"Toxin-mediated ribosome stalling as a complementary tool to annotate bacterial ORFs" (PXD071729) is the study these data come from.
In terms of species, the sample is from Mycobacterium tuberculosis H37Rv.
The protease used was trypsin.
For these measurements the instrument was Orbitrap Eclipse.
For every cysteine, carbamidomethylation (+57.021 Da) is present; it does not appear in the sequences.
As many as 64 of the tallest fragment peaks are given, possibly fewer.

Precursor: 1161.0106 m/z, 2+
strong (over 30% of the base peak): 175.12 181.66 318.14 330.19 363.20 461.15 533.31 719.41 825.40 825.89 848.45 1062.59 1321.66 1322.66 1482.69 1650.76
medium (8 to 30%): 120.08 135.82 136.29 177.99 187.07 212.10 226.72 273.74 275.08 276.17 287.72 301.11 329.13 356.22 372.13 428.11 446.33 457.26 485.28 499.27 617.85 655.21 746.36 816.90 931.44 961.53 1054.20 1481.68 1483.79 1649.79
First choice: ADNCPNPACGSDTLESVGLSTR (prob. 99%)
Calculated monoisotopic mass: 2320.0060 Da; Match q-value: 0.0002; Organism: Mycobacterium tuberculosis; Observed mass: 2320.007 Da
Assignments: y1 175.12; b2 187.07; int(PN) 212.10; int(NC) 275.08; y2 276.17; b3 301.11; int(PAC) 329.13; y3 363.20; b4 461.15; y5 533.31; b6-NH3 655.21; y7 719.41; y16²⁺ 825.40; y8 848.45; y9 961.53; y10 1062.59; y13 1321.66; y13 13C 1322.66; y14 1481.68; y14 13C 1482.69; y16 1649.79